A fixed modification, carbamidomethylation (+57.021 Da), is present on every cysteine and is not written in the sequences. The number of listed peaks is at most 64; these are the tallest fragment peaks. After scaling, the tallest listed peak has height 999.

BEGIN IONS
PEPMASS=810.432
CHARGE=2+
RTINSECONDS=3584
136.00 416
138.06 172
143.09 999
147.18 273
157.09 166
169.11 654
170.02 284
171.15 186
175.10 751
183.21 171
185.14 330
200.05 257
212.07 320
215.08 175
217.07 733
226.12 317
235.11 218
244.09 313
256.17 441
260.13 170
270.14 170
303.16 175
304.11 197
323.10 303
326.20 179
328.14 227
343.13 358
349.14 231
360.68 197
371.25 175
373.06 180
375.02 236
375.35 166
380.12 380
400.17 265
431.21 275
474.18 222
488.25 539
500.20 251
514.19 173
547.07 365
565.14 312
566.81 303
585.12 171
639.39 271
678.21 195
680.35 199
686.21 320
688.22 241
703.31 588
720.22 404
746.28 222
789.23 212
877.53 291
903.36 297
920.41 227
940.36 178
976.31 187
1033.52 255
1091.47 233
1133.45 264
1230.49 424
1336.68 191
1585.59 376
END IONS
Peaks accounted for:
- Imm-Y, 136.00
- y1-H2O, 157.09
- y1, 175.10
- a2, 217.07
- y2, 304.11
- b3, 373.06
- b4, 488.25
- y9²⁺, 566.81
- y11²⁺, 688.22
- y5, 720.22
- y7-NH3, 903.36
- y7, 920.41
- y8, 1033.52
Assignment: LMKDVIAEPYRER
Reliability: very high, 99%
Mods: none; Molecular formula: C71H118N20O21S; Bonds covered: 8 of 12; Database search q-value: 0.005; From protein: Homoserine kinase (thrB, Q8XA82); Precursor neutral mass: 1618.849 Da; Residues whose order the peaks leave open: L1-M2, A7-E8, P9-R11

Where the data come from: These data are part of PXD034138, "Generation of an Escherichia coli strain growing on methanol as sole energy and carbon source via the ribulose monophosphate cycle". Taxonomy: Escherichia coli. The sample: material: cells. Protease used: trypsin. Tandem mass spectra were obtained on Orbitrap Fusion Lumos. Fragments were measured at unit resolution, so match them within 0.5 m/z.